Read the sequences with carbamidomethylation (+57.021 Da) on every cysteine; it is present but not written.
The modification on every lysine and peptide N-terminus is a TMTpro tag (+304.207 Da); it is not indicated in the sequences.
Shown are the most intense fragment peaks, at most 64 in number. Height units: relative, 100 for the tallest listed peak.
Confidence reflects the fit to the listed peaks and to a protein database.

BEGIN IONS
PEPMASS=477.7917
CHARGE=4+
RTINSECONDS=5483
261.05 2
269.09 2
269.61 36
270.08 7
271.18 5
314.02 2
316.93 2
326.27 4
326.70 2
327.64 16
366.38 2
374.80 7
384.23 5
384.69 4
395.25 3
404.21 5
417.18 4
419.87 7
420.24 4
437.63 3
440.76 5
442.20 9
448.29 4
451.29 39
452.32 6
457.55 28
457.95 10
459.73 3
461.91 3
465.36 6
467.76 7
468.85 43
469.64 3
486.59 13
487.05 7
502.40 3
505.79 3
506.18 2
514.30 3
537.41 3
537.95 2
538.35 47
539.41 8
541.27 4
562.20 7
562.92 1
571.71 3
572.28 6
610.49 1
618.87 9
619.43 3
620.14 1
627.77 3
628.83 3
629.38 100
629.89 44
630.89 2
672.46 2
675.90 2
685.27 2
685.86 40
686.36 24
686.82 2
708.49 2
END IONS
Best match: HVLIIFDDLSK (almost certain, 98%)
Modifications: only the fixed ones
Theoretical neutral mass: 1907.1377 Da
Precursor mass error: -0.0 ppm
Intensity explained: 49%
Protein match: ATP synthase subunit alpha (atpA, A0ABY3WLA3)
Neutral mass: 1907.138 Da
Order not shown by the fragments: I4-D8
Explained peaks: 269.61 y2(2+), 327.64 b3(2+), 442.20 b1, 451.29 y1, 452.32 y1+i, 538.35 y2, 539.41 y2+i, 541.27 b2, 618.87 y8-H2O(2+), 629.38 b8(2+), 685.86 b9(2+)

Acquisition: Taxon: Streptomyces formicae. The sample: material: whole-cell biomass; medium: SFM agar; time: 5 days growth. The protease used was trypsin. MS2 spectra: CID, acquired on Orbitrap Eclipse. Fragment masses are of low resolution, good to about 0.5 m/z.